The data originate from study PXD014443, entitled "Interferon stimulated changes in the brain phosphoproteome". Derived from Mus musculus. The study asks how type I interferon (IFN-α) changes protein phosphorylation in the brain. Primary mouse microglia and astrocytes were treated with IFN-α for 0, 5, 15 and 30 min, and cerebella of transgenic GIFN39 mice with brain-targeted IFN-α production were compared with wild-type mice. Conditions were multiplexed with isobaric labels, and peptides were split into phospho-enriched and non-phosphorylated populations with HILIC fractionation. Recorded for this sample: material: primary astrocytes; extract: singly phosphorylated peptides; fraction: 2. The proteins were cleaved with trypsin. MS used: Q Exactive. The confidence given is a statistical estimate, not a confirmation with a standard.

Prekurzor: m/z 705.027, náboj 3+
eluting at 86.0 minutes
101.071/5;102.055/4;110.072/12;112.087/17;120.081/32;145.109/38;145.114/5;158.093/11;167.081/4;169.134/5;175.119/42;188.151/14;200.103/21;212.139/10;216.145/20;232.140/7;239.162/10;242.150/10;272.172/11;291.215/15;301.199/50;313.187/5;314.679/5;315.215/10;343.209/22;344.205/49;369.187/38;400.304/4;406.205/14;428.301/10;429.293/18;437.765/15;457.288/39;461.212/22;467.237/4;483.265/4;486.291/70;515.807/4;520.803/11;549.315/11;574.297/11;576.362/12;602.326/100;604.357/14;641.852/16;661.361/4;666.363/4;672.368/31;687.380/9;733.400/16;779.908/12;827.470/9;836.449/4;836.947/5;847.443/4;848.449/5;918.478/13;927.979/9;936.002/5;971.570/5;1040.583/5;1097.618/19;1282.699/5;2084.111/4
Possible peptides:
1. [iTRAQ4plex]-AQLFENAGS[Phospho]PK[iTRAQ4plex]PVSSGR (confidence 0.99)
Chemical formula: C83[13C]6H146N25[15N]2O30P
Intensity explained: 67%
Observed mass: 2112.059 Da
Explained peaks:
y6	602.326
y8 2+	486.291
b2	344.205
y1	175.119
b3	457.288
tag ion	145.109
imm(F)	120.081
precursor-H3PO4 3+	672.368
b1	216.145
y10-H3PO4	1097.618
a3	429.293
imm(R-NH3)	112.087
y12-H3PO4 2+	641.852
b5	733.400
y7 2+	437.765
a1	188.151
b4	604.357
y4	406.205
b7	918.478
a4	576.362
y14-H3PO4 2+	779.908
y1-NH3	158.093
y10-H3PO4 2+	549.315
y9-H3PO4 2+	520.803
int(QL)	242.150
y2	232.140
y8	971.570
imm(Q)	101.071
y12-H3PO4	1282.699
y15-H3PO4 2+ isotope	836.947
imm(E)	102.055
y15-H3PO4 2+	836.449
b6	847.443